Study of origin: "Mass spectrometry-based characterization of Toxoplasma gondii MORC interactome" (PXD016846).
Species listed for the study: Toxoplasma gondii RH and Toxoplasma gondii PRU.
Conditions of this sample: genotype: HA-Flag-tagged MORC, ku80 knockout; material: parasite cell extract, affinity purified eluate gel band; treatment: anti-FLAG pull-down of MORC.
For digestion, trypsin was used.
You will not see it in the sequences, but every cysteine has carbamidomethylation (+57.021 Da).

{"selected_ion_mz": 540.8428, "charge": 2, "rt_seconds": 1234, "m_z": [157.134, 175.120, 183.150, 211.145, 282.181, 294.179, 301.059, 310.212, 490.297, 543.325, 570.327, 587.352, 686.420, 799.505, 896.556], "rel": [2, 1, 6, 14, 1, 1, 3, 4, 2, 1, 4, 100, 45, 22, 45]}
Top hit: ALPLVPTLTR
Confidence: almost certain
Formula: C50H89N13O13
Error: +0.7 ppm
From protein: Uncharacterized protein (BN1205_003070, B6KH95)
Protein positions: 2190-2199
Measured neutral mass: 1079.671 Da
Peaks accounted for: 157.134 [a2] | 175.120 [y1] | 183.150 [int. LP-CO] | 211.145 [int. LP] | 282.181 [b3] | 294.179 [y5++] | 310.212 [int. PLV] | 490.297 [y4] | 570.327 [y5-NH3] | 587.352 [y5] | 686.420 [y6] | 799.505 [y7] | 896.556 [y8]